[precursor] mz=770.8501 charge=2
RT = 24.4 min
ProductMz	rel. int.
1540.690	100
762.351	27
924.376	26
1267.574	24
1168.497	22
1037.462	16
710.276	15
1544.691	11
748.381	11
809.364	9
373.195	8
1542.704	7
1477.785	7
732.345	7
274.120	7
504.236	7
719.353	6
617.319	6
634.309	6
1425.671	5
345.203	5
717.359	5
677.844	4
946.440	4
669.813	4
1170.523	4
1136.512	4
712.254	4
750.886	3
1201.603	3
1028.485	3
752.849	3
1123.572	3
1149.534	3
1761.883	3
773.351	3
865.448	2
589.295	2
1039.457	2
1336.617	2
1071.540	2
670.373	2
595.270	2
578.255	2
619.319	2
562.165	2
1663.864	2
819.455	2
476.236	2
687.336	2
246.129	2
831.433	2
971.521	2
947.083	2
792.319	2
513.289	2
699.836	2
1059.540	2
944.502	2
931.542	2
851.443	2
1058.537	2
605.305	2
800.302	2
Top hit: C(pam)VVMLDVDSC(cam)NSK
Estimated probability: 70%
Alternatives: none of these (prob. 30%)
Observed mass: 1539.686 Da
Annotated peaks: 246.13 (a2+) | 274.12 (b2+) | 373.20 (b3+) | 476.24 (a4+) | 504.24 (b4+) | 617.32 (b5+) | 710.28 (y6+) | 732.35 (b6+) | 792.32 (y7-NH3+) | 924.38 (y8+) | 946.44 (b8+) | 1037.46 (y9+) | 1168.50 (y10+) | 1267.57 (y11+) | 1540.69 (parent+)

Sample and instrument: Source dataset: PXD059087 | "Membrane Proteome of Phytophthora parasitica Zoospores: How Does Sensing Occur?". The analysed material came from Phytophthora nicotianae. Conditions of this sample: material: zoospore flagella membrane fraction; time: zoospore stage; medium: V8 liquid medium, then 2% water agar for 7 days, zoospores released in water; extract: membrane-enriched (Mem-PER), SDS-PAGE gel band in-gel tryptic digest. Digestion: trypsin. Which instrument? timsTOF Pro.